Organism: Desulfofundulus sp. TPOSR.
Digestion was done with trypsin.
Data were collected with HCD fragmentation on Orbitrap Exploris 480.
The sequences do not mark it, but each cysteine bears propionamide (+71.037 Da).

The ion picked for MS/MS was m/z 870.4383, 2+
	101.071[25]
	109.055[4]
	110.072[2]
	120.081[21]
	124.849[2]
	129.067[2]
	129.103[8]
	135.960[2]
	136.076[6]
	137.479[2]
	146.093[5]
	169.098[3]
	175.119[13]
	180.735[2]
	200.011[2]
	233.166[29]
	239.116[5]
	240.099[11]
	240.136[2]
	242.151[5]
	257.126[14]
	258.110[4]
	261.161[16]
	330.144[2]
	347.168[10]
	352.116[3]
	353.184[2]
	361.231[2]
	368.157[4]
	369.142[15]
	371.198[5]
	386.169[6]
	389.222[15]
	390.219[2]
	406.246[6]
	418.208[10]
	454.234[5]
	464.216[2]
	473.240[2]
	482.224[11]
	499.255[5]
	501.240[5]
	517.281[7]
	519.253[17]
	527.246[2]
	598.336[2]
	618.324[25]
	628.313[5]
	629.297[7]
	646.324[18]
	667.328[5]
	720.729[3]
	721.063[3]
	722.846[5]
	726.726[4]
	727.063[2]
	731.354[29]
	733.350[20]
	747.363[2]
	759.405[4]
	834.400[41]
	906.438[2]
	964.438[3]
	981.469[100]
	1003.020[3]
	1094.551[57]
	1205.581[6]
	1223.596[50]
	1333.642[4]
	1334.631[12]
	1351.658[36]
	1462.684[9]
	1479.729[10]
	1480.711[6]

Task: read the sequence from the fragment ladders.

The 2+ precursor ion, m/z 870.4383, has neutral mass 1738.862 Da.

Start at 19.018 (water plus a proton) and follow the y series from the C-terminus:
y1 175.119: +156.101 = R
y3 347.168: +172.049 = a gap consistent with D + G
y4 418.208: +71.040 = A
y5 519.253: +101.045 = T
y6 618.324: +99.071 = V
y7 733.350: +115.026 = D
y8 834.400: +101.050 = T
y9 981.469: +147.069 = F
y10 1094.551: +113.082 = L/I
y11 1223.596: +129.045 = E
y12 1351.658: +128.062 = Q
y13 1479.729: +128.071 = Q
From the last y ion to the intact peptide (MH+): 260.14 = a gap consistent with F + L/I

Series: b; read from: N-terminus; start: a proton (1.007):
b2 261.161: +260.154 = a gap consistent with F + L/I
b3 389.222: +128.061 = Q
b4 517.281: +128.059 = Q
b5 646.324: +129.043 = E
b6 759.405: +113.081 = L/I

Result: [260.154 Da]QQELFTDVTA[172.049 Da]R, incomplete where a mass is shown. L is written for L/I.

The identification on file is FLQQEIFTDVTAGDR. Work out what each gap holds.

Gap 260.154 -> FL (260.152)
Gap 172.049 -> GD (172.048)
The peptide's calculated mass is 1738.853 Da.

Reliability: very strong, 99%
Matched peaks: y1 = 175.119 | y3 = 347.168 | y4 = 418.208 | y5 = 519.253 | y6 = 618.324 | y7 = 733.350 | y8 = 834.400 | y9 = 981.469 | y10 = 1094.551 | y11 = 1223.596 | y12 = 1351.658 | y13 = 1479.729 | b2 = 261.161 | b3 = 389.222 | b4 = 517.281 | b5 = 646.324 | b6 = 759.405 | y3-17 = 330.144 | y5-18 = 501.240 | y9-17 = 964.438 | y9-18^2 = 482.224 | y11-18 = 1205.581 | y12-18 = 1333.642 | y12-17 = 1334.631 | y12-18^2 = 667.328 | y13-17 = 1462.684 | y13-18^2 = 731.354 | b5-18 = 628.313 | b5-17 = 629.297 | a2 = 233.166 | a3 = 361.231 | AG internal = 129.067 | QE-18 internal = 240.099 | LQ internal = 242.151 | QQ internal = 257.126 | QE internal = 258.110 | QEI-18 internal = 353.184 | QQE-18 internal = 368.157 | QEI internal = 371.198 | QQE internal = 386.169 | LQQE internal = 499.255 | Q immonium = 101.071 | F immonium = 120.081